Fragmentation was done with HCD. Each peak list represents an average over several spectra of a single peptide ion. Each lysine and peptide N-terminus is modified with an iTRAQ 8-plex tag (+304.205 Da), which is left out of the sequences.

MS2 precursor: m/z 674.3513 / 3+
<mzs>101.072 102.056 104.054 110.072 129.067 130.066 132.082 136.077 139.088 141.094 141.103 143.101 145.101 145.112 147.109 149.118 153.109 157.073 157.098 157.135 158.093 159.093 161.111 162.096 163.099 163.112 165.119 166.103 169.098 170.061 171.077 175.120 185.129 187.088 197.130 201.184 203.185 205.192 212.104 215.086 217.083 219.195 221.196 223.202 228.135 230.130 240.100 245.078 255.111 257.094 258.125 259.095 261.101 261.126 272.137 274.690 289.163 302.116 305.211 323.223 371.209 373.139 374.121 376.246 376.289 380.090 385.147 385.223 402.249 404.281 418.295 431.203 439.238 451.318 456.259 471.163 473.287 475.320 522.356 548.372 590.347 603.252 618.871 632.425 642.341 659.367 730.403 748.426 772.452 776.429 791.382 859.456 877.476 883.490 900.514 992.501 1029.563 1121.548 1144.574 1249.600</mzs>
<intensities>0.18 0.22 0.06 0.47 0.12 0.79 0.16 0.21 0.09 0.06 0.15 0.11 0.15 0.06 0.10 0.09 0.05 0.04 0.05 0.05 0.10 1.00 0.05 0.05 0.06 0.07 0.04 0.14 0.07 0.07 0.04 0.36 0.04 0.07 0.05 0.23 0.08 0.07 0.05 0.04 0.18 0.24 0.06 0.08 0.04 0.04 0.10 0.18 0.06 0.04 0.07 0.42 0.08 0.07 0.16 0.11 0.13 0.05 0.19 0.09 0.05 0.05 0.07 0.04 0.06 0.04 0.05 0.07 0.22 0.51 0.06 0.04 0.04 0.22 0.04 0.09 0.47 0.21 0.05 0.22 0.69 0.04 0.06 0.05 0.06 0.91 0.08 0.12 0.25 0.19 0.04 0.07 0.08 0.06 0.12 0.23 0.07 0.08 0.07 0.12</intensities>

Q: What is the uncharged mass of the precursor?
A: The neutral mass is 2020.032 Da, from (m/z − 1.00728) × 3.

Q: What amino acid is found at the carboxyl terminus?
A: That is arginine (R).

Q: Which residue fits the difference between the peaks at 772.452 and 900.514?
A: Observed difference: 128.062. Matching residue: glutamine (Q). Residue mass: 128.059.

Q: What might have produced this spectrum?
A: VADWTDEQIWALNR - 0.99

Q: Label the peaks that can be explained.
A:
ion	m/z
imm. Q	101.072
imm. E	102.056
internal AL-CO	157.135
y1-NH3	158.093
imm. W	159.093
y1	175.120
internal AL	185.129
internal TD	217.083
internal LN	228.135
internal WA-CO	230.130
internal DE	245.078
internal WA	258.125
y2-NH3	272.137
y2	289.163
internal DW	302.116
intact tag	305.211
internal IWA	371.209
internal DEQ	373.139
a1	376.289
y3-NH3	385.223
y3	402.249
b1	404.281
y4-NH3	456.259
y4	473.287
b2	475.320
b3	590.347
y5-NH3	642.341
y5	659.367
a4	748.426
y6	772.452
b4	776.429
b5-H2O	859.456
b5	877.476
y7-NH3	883.490
y7	900.514
b6	992.501
y8	1029.563
b7	1121.548
y9	1144.574
b8	1249.600

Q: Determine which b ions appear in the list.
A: b1, b2, b3, b4, b5, b6, b7 and b8.